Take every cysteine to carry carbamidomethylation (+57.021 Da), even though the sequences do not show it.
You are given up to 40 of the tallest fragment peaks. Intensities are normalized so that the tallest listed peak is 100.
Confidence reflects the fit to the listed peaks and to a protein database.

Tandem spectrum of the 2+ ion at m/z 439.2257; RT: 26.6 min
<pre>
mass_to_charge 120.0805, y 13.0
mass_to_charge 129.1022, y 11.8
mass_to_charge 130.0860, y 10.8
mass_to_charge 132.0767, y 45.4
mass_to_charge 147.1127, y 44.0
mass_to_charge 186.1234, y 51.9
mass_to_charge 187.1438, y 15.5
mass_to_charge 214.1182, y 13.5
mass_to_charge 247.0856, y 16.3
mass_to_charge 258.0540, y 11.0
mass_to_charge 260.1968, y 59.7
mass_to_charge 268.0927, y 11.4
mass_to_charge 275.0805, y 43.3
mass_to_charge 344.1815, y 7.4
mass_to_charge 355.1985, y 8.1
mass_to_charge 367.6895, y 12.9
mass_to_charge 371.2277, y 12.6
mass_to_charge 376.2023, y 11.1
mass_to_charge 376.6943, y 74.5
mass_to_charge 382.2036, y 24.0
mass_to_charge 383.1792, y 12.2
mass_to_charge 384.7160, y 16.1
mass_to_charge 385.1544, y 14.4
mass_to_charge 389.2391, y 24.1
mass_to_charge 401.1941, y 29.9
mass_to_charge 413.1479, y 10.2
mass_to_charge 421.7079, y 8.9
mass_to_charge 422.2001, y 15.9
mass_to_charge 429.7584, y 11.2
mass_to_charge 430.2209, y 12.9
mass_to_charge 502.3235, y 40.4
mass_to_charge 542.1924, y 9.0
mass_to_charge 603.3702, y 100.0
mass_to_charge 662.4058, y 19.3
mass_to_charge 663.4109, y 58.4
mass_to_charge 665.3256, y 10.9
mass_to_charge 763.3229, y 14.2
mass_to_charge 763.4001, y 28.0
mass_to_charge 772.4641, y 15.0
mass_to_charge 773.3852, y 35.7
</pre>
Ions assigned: y1 = 147.1127; y2 = 260.1968; y3 = 389.2391; y4 = 502.3235; y5 = 603.3702; y6 = 763.4001; y6^2+ = 382.2036; b2 = 275.0805; y1-H2O = 129.1022; y1-NH3 = 130.0860; y3-H2O = 371.2277; b2-NH3 = 258.0540; a2 = 247.0856; precursor-H2O^2+ = 430.2209; int. TLE = 344.1815
Shortlist:
  NCTLELK | 0.99
Modifications: only the fixed ones; Elemental formula: C36H64N10O13S; Calculated mass: 876.4375 Da; Precursor mass error: -0.7 ppm; Measured neutral mass: 876.437 Da

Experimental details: Sample details: run type: standard. Method used for fragmentation: HCD. Origin: chemical peptide synthesis.